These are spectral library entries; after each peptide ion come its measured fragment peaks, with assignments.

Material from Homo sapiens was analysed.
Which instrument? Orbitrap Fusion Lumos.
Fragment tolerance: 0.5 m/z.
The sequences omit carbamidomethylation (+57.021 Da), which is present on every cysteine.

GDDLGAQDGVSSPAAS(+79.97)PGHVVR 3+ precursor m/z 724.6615
129.1 <20>, 130.2 <6>, 147.1 <9>, 173.1 <11> = b2, 199.1 <6>,
201.2 <12> = b4^2, 227.2 <7>, 259.2 <7>, 288.2 <19> = b3, 355.2 <7>,
373.2 <10> = y3 or a4, 462.3 <7>, 487.0 <15>, 510.7 <6>, 519.6 <31>,
520.5 <7>, 529.4 <9> = b6, 530.4 <10> = y11-H3PO4^2, 531.5 <7>, 535.7 <10> = y10^2,
536.4 <7>, 540.3 <9>, 553.6 <6>, 566.4 <6>, 574.4 <7>,
575.4 <9>, 579.3 <7> = y11^2, 594.3 <6>, 595.4 <7>, 597.4 <7>,
602.7 <6>, 611.5 <14>, 622.5 <8>, 624.6 <8>, 626.5 <7>,
627.4 <18>, 628.4 <7>, 652.4 <8>, 658.2 <12>, 659.6 <8>,
660.9 <7>, 664.4 <15> = y6, 665.5 <10>, 666.6 <8>, 667.5 <12> = y20^3,
676.1 <100>, 677.0 <28>, 681.5 <7>, 685.2 <7>, 686.3 <7>,
687.4 <7>, 692.3 <10>, 693.1 <15>, 702.5 <7>, 707.5 <9>,
716.2 <15>, 764.7 <9>, 837.6 <11> = y18-H3PO4^2, 838.6 <7>, 856.5 <7>,
972.6 <11> = y10-H3PO4, 973.5 <7>, 981.5 <7>, 1070.6 <8> = y10
Estimated probability: 0.98